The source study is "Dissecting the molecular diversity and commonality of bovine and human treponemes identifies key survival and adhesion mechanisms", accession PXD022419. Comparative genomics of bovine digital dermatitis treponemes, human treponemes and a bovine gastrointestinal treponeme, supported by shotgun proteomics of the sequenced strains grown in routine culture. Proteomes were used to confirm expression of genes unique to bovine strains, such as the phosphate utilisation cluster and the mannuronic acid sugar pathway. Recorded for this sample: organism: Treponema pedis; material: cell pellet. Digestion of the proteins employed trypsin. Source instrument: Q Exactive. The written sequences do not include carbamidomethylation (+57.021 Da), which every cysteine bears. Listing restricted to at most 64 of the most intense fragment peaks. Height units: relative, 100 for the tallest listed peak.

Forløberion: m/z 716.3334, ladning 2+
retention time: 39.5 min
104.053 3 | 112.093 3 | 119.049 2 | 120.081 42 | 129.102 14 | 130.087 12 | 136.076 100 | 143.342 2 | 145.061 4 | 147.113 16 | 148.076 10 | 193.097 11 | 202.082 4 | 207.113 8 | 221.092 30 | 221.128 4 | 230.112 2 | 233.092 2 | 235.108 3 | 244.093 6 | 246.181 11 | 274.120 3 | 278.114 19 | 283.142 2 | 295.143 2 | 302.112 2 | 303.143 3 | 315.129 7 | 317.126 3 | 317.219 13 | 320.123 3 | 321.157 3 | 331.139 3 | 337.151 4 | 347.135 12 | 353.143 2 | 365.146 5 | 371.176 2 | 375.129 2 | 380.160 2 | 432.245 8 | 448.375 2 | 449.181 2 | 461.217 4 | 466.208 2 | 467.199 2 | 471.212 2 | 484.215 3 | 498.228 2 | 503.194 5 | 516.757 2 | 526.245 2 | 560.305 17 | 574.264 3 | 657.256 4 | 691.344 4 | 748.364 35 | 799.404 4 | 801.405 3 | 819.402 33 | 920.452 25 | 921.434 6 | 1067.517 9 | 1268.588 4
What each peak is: 136.08: imm Y | 120.08: imm F | 748.36: y8 | 819.40: y9 | 221.09: b2 | 920.45: y10 | 278.11: b3 | 560.31: y6 | 147.11: y1 | 129.10: y1-H2O | 317.22: y3 | 347.14: b4-H2O | 130.09: y1-NH3 | 246.18: y2 | 193.10: a2 | 1067.52: y11 | 207.11: internal SF-CO | 432.25: y4 | 315.13: internal GADA | 244.09: internal GAD | 365.15: b4 | 1268.59: y14 | 691.34: y7 | 202.08: internal GGS | 337.15: a4 | 145.06: internal GS | 235.11: internal SF | 317.13: internal AGMG | 104.05: imm M | 230.11: internal TAG
Call: YGGSFTAGMGADAVK
Confidence in the match: 99%
Mods: none | Calculated monoisotopic mass: 1430.6500 Da | Error: +1.6 ppm | Intensity explained: 82% | Bond coverage: 13 of 14 | Protein: DNA-directed RNA polymerase subunit beta' (rpoC, S5ZS96) | Order not shown by the fragments: G10-A11